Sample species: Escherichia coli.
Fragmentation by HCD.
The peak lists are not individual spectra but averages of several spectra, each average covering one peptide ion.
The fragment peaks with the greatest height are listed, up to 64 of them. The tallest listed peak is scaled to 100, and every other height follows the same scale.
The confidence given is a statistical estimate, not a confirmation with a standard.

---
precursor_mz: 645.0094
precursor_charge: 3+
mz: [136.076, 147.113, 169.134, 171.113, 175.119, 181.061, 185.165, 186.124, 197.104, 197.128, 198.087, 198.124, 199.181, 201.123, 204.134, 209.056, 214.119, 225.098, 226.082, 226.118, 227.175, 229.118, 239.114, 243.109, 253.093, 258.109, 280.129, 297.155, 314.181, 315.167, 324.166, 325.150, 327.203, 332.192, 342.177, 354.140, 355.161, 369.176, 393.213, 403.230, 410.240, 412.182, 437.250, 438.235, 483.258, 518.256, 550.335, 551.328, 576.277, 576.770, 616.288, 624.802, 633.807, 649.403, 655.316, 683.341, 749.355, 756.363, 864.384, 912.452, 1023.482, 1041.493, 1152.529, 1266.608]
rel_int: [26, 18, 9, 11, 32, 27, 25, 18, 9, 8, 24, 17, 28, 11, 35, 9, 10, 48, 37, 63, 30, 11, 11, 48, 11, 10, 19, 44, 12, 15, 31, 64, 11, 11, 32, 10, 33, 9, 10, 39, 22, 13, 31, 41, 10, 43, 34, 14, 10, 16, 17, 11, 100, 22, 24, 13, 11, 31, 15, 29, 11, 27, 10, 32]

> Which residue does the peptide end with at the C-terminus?
K = lysine.

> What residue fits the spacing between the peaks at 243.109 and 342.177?
Peak-to-peak difference 99.068; matches valine (V), residue mass 99.068.

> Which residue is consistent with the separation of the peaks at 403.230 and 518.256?
A difference of 115.026 is observed; it matches asparagine (N) with deamidation, residue mass 115.027.

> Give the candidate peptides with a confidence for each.
* QNVLLVPQEGVTHN[+0.9840]AQGK (99%)

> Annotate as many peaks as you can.
147.11 y1+ | 204.13 y2+ | 332.19 y3+ | 403.23 y4+ | 518.26 y5+ | 655.32 y6+ | 756.36 y7+ | 912.45 y9+ | 1041.49 y10+ | 1266.61 y12+ | 633.81 y12++ | 683.34 y13++ | 243.11 b2+ | 342.18 b3+ | 186.12 y2-H2O+ | 315.17 y3-NH3+ | 1023.48 y10-H2O+ | 1152.53 y11-NH3+ | 576.28 y11-H2O++ | 576.77 y11-NH3++ | 624.80 y12-H2O++ | 225.10 b2-H2O+ | 226.08 b2-NH3+ | 324.17 b3-H2O+ | 325.15 b3-NH3+ | 437.25 b4-H2O+ | 438.24 b4-NH3+ | 550.34 b5-H2O+ | 649.40 b6-H2O+ | 314.18 a3+ | 169.13 internal VP-CO | 197.13 internal VP | 198.12 internal PQ-CO | 199.18 internal LL-CO | 201.12 internal VT | 214.12 internal NV | 226.12 internal PQ | 227.18 internal LL | 239.11 internal TH | 253.09 internal HN[+0.9840] | 258.11 internal QE | 327.20 internal NVL | 354.14 internal THN[+0.9840] | 355.16 internal PQE | 412.18 internal PQEG

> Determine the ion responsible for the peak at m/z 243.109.
The identity of the m/z 243.109 peak is b2+: the first 2 residues (QN), charge 1+.

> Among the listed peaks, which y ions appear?
y1, y2, y3, y4, y5, y6, y7, y9, y10, y12 and y13.

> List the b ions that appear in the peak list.
b2 and b3.

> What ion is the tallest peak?
At m/z 633.807: y12++, corresponding to the last 12 residues (PQEGVTHNAQGK), charge 2+.